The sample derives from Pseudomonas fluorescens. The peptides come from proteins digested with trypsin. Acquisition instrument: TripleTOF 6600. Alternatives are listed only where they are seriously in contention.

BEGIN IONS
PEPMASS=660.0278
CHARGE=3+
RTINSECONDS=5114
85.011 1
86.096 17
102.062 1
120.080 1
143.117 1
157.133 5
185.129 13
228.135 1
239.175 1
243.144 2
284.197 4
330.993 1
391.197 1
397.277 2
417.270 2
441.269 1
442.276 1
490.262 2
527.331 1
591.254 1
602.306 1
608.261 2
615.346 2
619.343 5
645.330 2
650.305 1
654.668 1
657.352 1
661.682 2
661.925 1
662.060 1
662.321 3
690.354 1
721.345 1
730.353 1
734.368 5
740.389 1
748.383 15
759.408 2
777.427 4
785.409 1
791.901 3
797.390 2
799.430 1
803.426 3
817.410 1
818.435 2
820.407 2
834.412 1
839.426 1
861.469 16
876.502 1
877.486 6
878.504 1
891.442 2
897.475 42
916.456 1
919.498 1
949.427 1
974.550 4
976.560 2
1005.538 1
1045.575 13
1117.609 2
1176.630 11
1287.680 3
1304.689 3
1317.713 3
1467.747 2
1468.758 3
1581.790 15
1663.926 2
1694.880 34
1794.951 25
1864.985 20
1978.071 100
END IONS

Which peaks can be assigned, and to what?
86.096 is immonium L/I, 157.133 is a2, 185.129 is b2, 228.135 is int LN, 284.197 is b3, 391.197 is int LNY, 397.277 is b4, 619.343 is y6, 748.383 is y7, 839.426 is y15-NH3++, 861.469 is y8, 897.475 is y16++, 916.456 is b8-NH3, 974.550 is y9, 1117.609 is b10, 1176.630 is y11, 1304.689 is y12, 1467.747 is y13, 1468.758 is y13 isotope, 1581.790 is y14, 1694.880 is y15, 1864.985 is y17, 1978.071 is parent

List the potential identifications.
IAVLNYQMALLESDAAKK, 0.99